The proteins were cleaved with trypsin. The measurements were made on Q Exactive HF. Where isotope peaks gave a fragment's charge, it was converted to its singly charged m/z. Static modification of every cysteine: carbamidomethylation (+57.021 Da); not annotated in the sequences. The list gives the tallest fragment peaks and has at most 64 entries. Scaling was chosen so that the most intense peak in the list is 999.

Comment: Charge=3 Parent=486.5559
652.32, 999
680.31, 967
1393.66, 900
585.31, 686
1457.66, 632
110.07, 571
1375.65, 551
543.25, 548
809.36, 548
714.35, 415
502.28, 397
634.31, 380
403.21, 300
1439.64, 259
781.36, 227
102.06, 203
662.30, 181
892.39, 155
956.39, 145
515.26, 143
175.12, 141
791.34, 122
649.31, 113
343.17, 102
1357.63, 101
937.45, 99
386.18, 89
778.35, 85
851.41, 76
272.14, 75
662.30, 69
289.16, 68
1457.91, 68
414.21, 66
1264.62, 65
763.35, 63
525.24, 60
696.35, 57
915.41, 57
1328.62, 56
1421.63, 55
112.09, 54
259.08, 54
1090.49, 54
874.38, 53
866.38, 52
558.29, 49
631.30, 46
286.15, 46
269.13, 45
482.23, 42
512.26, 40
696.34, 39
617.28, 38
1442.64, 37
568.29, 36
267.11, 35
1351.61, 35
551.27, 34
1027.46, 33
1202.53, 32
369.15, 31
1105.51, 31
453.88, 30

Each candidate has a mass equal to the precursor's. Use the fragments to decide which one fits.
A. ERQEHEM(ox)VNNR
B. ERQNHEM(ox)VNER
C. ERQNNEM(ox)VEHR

A
For the b and y ions, the match counts are 14 for A, 4 for B and 5 for C.

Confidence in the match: 99%
What each peak is:
a5: 652.32
b5: 680.31
y5-CH4SO: 585.31
p: 1457.66
imm(H): 110.07
b4: 543.25
b6: 809.36
y6-CH4SO: 714.35
y4: 502.28
y3: 403.21
a6: 781.36
a1: 102.06
b5-H2O: 662.30
b7-CH4SO: 892.39
b7: 956.39
a4: 515.26
y1: 175.12
b6-H2O: 791.34
y5: 649.31
y3-NH3: 386.18
y6: 778.35
y7-CH4SO: 851.41
y2-NH3: 272.14
y2: 289.16
b3: 414.21
y10-CH4SO: 1264.62
b4-H2O: 525.24
y7: 915.41
y10: 1328.62
imm(R-NH3): 112.09
b2: 286.15
b2-NH3: 269.13
int(EH): 267.11
int(RQEH): 551.27
b9-CH4SO: 1105.51